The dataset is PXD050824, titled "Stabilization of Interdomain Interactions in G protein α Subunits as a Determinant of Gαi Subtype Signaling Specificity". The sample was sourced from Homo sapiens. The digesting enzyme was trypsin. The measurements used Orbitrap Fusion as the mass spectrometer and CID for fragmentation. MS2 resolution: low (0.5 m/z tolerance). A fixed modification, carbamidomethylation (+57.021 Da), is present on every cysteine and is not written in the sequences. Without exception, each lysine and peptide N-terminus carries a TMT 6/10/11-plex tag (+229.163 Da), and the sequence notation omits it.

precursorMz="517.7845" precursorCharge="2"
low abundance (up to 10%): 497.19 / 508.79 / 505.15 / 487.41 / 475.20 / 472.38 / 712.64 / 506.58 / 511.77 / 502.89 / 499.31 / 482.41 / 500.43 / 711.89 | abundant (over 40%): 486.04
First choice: not identified
Measured neutral mass: 1033.554 Da